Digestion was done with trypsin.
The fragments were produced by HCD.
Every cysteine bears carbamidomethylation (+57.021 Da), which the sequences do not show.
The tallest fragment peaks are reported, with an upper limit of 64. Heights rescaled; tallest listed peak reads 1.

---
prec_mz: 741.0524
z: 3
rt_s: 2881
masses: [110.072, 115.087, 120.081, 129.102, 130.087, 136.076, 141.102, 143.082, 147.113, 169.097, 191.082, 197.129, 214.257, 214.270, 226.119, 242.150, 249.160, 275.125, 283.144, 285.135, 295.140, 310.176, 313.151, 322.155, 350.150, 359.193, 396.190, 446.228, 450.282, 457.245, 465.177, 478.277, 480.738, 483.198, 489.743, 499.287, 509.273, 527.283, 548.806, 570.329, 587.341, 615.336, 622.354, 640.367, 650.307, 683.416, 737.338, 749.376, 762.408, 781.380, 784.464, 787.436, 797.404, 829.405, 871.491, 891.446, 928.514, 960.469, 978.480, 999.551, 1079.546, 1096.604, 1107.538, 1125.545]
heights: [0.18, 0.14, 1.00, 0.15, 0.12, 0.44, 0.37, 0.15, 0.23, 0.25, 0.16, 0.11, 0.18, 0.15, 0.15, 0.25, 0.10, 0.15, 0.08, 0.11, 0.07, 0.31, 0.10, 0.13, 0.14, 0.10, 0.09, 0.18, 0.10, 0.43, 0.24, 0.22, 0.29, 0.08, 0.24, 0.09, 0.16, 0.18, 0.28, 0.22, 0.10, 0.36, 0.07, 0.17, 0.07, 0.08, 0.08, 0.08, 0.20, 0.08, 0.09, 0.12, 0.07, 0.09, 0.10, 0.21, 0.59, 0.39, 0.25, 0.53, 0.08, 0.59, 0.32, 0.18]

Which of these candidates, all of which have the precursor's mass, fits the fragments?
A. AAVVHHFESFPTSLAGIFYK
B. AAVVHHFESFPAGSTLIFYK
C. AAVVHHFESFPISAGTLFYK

B fits best.

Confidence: almost certain
Assignments: immonium H at 110.072, a2 at 115.087, immonium F at 120.081, y1-H2O at 129.102, y1-NH3 at 130.087, immonium Y at 136.076, internal PA-CO at 141.102, b2 at 143.082, y1 at 147.113, internal PA at 169.097, internal PAG at 226.119, b3 at 242.150, internal HH at 275.125, internal HF at 285.135, y2 at 310.176, internal PAGS at 313.151, internal GSTL at 359.193, b8++ at 446.228, a5 at 450.282, y3 at 457.245, b5 at 478.277, b9-H2O++ at 480.738, b9++ at 489.743, internal PAGSTL at 527.283, y10++ at 548.806, y4 at 570.329, a6 at 587.341, b6 at 615.336, y5 at 683.416, b7 at 762.408, y6 at 784.464, y7 at 871.491, b8 at 891.446, y8 at 928.514, b9-H2O at 960.469, b9 at 978.480, y9 at 999.551, y10 at 1096.604, b10-H2O at 1107.538, b10 at 1125.545